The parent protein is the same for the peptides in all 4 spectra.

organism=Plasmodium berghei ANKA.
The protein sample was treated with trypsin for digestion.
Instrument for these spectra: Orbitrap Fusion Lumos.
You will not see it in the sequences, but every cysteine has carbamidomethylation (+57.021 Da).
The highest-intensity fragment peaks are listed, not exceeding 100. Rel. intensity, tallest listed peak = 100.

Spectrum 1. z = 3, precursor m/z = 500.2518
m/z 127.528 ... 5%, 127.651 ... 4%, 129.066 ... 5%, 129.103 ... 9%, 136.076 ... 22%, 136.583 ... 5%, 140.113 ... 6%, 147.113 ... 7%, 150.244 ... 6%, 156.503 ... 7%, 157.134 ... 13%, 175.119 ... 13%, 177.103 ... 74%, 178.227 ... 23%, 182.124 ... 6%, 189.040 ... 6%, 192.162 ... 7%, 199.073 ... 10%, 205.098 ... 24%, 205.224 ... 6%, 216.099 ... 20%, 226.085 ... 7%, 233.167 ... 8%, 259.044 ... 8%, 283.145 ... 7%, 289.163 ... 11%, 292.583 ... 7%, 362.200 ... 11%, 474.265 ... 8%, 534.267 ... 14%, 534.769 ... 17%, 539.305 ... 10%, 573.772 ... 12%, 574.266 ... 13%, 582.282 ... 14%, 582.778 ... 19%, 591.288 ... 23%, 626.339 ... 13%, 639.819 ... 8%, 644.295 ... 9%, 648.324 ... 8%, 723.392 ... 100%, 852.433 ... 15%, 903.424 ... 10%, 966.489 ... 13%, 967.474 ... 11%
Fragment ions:
175.119 → y1
289.163 → y2
539.305 → y4
626.339 → y5
723.392 → y6
362.200 → y6²⁺
852.433 → y7
534.267 → y9²⁺
591.288 → y10²⁺
205.098 → b2
582.282 → y10-H2O²⁺
582.778 → y10-NH3²⁺
177.103 → a2
216.099 → int(NT)
534.769 → y9²⁺ iso1
Possible identities:
  GFINTNEPSHINR, probability 0.99

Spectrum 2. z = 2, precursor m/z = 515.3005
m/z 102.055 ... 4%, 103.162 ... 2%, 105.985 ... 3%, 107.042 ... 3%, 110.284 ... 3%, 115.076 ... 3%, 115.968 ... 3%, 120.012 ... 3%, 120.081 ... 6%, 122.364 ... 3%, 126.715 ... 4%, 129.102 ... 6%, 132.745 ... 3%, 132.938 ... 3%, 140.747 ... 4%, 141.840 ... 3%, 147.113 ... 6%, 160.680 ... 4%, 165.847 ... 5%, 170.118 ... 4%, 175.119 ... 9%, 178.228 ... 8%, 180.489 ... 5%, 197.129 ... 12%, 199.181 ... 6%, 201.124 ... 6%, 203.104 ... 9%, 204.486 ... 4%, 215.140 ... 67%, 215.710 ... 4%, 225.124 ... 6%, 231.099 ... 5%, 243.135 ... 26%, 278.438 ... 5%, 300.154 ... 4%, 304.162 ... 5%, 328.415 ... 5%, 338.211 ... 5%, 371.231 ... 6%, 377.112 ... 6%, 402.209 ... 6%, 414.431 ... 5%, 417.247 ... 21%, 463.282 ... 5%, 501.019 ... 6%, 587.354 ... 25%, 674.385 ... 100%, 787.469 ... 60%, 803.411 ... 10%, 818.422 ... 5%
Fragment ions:
175.119 → y1
304.162 → y2
417.247 → y3
587.354 → y5
674.385 → y6
787.469 → y7
243.135 → b2
225.124 → b2-H2O
338.211 → b3-H2O
102.055 → a1
215.140 → a2
201.124 → int(IS)
371.231 → int(ISAV)
Possible identities:
  EIISAVLER, probability 0.99

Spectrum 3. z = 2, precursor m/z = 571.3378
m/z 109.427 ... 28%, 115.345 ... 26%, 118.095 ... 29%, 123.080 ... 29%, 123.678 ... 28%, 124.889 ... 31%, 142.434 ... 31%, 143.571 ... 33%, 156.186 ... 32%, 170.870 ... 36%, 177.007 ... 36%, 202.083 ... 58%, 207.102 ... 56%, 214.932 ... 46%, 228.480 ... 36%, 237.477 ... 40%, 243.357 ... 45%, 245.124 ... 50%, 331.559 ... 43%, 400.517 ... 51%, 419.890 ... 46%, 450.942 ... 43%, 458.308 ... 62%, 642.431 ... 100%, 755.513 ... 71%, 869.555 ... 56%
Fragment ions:
458.308 → y4
642.431 → y6
755.513 → y7
869.555 → y8
202.083 → b2
245.124 → a3
Possible identities:
  SNANIIAGLIR, probability 0.99

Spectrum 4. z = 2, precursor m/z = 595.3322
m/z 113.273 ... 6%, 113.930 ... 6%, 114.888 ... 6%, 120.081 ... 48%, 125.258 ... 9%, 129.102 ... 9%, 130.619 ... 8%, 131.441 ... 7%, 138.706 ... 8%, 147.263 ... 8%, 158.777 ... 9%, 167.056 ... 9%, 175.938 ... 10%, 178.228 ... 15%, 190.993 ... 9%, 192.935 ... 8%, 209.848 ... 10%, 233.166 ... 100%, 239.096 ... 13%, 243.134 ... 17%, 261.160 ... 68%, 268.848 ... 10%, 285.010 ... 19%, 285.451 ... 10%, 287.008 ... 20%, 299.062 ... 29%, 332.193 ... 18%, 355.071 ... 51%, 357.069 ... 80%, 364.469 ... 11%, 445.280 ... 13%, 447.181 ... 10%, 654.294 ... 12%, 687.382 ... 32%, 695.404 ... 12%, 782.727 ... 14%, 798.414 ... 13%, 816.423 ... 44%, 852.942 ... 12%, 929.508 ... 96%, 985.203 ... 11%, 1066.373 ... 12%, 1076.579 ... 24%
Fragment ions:
332.193 → y3
445.280 → y4
687.382 → y6
816.423 → y7
1076.579 → y9
261.160 → b2
929.508 → b8
129.102 → y1-H2O
798.414 → y7-H2O
233.166 → a2
243.134 → int(LE)
120.081 → imm F
Possible identities:
  IFLENQLANK, probability 0.99

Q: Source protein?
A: CCR4-NOT transcription complex subunit 1, putative (PBANKA_0943100, A0A509AIX9).